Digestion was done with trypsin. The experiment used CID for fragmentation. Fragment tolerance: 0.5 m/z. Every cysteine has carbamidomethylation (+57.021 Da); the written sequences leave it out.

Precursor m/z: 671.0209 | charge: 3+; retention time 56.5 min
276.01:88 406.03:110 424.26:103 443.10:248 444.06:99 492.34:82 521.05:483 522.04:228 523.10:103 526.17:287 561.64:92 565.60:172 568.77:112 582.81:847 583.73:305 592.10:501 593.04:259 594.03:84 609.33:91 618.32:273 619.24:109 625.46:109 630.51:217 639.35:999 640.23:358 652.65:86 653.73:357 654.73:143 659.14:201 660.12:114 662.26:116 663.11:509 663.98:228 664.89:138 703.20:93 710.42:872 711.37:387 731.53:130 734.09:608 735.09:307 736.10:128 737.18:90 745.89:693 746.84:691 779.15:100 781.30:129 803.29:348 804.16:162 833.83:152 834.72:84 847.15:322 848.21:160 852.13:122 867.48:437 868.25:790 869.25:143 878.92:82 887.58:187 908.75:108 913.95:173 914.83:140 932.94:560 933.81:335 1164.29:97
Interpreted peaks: 406.03 is y3, 424.26 is y8++, 521.05 is y4, 522.04 is y4 isotope, 526.17 is b10++, 582.81 is b11++, 592.10 is y5, 593.04 is y5 isotope, 639.35 is b12++, 663.11 is y6, 663.98 is y6 isotope, 710.42 is b14++, 734.09 is y7, 735.09 is y7 isotope, 745.89 is b15++, 803.29 is b16++, 847.15 is y8, 848.21 is y8 isotope, 913.95 is y17++, 932.94 is b18++
Proposed peptide: AIASICHGQLILAAADCVK, probability 99%
PTMs: only the fixed ones
Elemental formula: C86H147N25O26S2
Mass error: +0.9 ppm
Precursor neutral mass: 2010.041 Da